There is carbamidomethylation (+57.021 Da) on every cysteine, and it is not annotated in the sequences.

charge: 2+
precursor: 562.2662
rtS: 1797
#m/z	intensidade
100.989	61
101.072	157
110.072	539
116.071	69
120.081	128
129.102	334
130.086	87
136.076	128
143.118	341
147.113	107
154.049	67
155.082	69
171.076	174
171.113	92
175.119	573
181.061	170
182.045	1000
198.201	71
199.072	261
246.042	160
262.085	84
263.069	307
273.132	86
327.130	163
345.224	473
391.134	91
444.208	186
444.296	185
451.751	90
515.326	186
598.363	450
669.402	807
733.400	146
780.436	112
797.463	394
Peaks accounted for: 175.119 y1; 345.224 y3; 444.296 y4; 515.326 y5; 733.400 y7; 263.069 b2; 391.134 b3; 598.363 y6-CH4SO; 669.402 y7-CH4SO; 797.463 y8-CH4SO; 199.072 b2-CH4SO; 327.130 b3-CH4SO; 101.072 imm. Q
Top hit: DM[Oxidation]QAM[Oxidation]AVGLR
Posterior probability: 99%
Chemical formula: C44H78N14O16S2
Calculated monoisotopic mass: 1122.5162 Da
Mass error: +1.5 ppm
From protein: Tyrosine phenol-lyase (tpl, A0A0B7GY79)
Position in protein: 304-313
Observed mass: 1122.518 Da
Residues whose order the peaks leave open: D1-M2, A4-M5, G8-L9

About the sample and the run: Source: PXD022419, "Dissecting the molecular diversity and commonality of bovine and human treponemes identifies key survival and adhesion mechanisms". Conditions of this sample: material: cell pellet. Digestion protease: trypsin. Spectra were acquired on Q Exactive.